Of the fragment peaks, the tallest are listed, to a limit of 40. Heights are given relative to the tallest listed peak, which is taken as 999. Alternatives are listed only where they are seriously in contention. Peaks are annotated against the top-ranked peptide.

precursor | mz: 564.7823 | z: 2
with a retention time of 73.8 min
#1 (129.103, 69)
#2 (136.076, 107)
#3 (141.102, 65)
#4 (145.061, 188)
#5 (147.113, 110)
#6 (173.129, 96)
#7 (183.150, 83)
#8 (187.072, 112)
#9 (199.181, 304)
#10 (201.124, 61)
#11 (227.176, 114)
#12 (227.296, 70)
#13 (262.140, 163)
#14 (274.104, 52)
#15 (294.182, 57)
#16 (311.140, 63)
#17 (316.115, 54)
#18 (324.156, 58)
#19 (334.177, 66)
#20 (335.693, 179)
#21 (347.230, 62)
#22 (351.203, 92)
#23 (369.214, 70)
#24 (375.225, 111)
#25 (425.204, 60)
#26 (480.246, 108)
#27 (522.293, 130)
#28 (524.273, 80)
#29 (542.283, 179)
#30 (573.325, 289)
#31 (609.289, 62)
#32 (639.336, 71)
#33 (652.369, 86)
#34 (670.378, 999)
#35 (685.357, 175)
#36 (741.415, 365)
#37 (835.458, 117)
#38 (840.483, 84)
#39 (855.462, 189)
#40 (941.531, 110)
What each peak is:
685.357 y6
855.462 y8 +GI
145.061 b2 +SG
274.104 b3 +E
670.378 b7
334.177 y6-H2O 2+
652.369 b7-H2O
Likeliest peptide: SGEGIIITSHD, probability 0.30
Precursor neutral mass: 1127.550 Da

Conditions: Sampled organism(s): Arabidopsis thaliana. Sample details: strain: Col-0; material: seedlings, 7-day-old; extract: streptavidin pull-down of biotinylated proteins, on-bead trypsin digest. Proteolytic enzyme: trypsin. The instrument was Orbitrap Exploris 480, and the fragmentation method was HCD.